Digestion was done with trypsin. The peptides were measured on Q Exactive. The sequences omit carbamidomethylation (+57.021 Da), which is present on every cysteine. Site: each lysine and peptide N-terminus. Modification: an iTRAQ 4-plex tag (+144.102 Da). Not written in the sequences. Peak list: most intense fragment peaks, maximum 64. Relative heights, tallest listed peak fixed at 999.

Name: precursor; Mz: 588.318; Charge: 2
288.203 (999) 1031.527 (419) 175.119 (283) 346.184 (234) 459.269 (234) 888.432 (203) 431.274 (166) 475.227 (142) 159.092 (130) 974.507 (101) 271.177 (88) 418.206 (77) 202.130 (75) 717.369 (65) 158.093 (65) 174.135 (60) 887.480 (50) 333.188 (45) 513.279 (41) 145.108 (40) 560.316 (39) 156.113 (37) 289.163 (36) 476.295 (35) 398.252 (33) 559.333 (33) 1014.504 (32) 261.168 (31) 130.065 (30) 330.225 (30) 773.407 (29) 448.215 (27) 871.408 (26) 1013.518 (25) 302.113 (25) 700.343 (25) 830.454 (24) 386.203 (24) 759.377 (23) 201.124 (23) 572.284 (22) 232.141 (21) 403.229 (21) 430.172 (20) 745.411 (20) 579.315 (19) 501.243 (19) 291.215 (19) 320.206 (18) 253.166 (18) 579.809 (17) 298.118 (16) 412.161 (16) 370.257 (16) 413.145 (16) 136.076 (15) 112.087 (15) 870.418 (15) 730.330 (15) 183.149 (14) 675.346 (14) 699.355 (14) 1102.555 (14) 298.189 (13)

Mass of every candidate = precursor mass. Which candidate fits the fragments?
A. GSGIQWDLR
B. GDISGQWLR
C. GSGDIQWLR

Option: A; peptide: GSGIQWDLR.

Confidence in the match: almost certain
Identified fragments: immonium R-NH3 112.087; whole tag 145.108; y1-NH3 158.093; immonium W 159.092; a1 174.135; y1 175.119; b1 202.130; a2 261.168; y2-NH3 271.177; y2 288.203; b2 289.163; int WD 302.113; b3 346.184; y3-NH3 386.203; y3 403.229; int QWD 430.172; a4 431.274; b4 459.269; y4-NH3 572.284; parent-H2O^2 579.315; parent-NH3^2 579.809; y5-H2O 699.355; y5-NH3 700.343; y5 717.369; a6 745.411; b6 773.407; y6 830.454; b7-H2O 870.418; b7-NH3 871.408; y7 887.480; b7 888.432; y8 974.507